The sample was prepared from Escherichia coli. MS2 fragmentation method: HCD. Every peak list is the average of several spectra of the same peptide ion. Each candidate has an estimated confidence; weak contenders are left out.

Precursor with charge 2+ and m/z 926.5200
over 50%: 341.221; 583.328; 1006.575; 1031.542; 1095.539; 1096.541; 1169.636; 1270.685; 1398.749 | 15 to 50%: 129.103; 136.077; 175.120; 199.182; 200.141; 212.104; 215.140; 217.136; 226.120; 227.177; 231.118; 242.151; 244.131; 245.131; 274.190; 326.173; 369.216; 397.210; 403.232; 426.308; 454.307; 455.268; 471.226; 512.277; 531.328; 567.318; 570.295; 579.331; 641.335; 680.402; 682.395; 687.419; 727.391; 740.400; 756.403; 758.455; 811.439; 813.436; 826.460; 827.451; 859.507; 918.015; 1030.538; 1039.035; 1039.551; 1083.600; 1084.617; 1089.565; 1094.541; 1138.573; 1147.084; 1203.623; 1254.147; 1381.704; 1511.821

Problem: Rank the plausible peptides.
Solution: LLNLQTYFTAGVKEVR
Est. probability: 0.99

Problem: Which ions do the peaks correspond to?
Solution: 136.077 = imm. Y, 175.120 = y1, 199.182 = a2, 227.177 = b2, 242.151 = internal LQ, 274.190 = y2, 341.221 = b3, 403.232 = y3, 426.308 = a4, 454.307 = b4, 531.328 = y4, 687.419 = y6, 758.455 = y7, 813.436 = y14^2, 859.507 = y8, 918.015 = parent-NH3^2, 1006.575 = y9, 1169.636 = y10, 1270.685 = y11, 1381.704 = y12-NH3, 1398.749 = y12, 1511.821 = y13

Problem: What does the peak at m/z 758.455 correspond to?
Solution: The peak at m/z 758.455 is assigned to y7, which represents the last 7 residues (AGVKEVR), charge 1+.

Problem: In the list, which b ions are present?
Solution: b2, b3 and b4.

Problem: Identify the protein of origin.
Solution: Ribosome-binding ATPase YchF (ychF, P0ABU2), residues 276 to 291.

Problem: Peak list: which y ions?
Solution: y1, y2, y3, y4, y6, y7, y8, y9, y10, y11, y12, y13 and y14.